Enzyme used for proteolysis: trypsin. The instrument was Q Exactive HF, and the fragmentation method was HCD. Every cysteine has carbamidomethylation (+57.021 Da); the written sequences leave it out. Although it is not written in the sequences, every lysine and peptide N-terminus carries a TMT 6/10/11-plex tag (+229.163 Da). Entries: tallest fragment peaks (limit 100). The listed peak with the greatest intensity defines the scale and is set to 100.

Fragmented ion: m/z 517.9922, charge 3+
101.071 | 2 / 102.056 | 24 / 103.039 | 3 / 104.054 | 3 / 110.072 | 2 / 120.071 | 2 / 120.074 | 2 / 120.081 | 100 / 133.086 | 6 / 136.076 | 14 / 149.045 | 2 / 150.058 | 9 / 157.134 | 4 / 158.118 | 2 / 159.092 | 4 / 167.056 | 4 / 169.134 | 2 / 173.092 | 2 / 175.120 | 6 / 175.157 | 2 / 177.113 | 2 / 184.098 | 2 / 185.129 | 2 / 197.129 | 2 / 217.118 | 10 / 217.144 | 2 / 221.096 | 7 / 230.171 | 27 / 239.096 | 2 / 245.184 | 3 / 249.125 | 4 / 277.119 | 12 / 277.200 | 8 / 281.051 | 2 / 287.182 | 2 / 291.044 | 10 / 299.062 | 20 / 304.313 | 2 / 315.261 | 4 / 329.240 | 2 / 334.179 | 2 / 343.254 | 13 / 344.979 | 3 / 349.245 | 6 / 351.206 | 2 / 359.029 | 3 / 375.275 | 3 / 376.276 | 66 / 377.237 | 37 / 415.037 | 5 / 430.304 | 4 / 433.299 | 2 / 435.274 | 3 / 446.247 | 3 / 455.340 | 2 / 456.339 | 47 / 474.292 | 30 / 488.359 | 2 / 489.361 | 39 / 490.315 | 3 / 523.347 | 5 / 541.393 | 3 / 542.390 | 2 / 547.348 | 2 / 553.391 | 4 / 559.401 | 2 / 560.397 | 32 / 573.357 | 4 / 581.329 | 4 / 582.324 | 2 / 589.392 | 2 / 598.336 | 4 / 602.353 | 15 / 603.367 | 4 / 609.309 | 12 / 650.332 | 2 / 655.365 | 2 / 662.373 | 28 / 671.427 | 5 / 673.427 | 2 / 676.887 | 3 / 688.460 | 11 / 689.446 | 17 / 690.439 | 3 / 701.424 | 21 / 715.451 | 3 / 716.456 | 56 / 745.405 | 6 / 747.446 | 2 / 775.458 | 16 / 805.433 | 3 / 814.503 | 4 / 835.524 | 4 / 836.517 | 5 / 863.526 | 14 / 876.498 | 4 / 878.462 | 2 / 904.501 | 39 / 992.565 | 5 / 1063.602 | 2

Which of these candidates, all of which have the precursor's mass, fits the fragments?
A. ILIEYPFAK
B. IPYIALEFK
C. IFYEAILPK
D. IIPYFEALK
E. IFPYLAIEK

Choice D (IIPYFEALK). Count the b and y ions that match: 3 for A, 6 for B, 3 for C, 13 for D and 5 for E.

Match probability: 0.99
Assignments: imm E (102.056), imm F (120.081), imm Y (136.076), int(AL-CO) (157.134), int(AL) (185.129), whole tag (230.171), y2^2+ (245.184), int(FE-CO) (249.125), int(FE) (277.119), a1 (315.261), b1 (343.254), y1 (376.276), b2 (456.339), y2 (489.361), y3-H2O (542.390), b3 (553.391), y3 (560.397), y4-H2O (671.427), a4 (688.460), y4 (689.446), b4 (716.456), a5 (835.524), y5 (836.517), b5 (863.526), b6 (992.565), b7 (1063.602)
Further peaks fit a co-eluting peptide: ESYPVFYLFR [z=3] - y1 (175.120), y3 (435.274), b2 (446.247), y4 (598.336), b3 (609.309), y5 (745.405), b5 (805.433)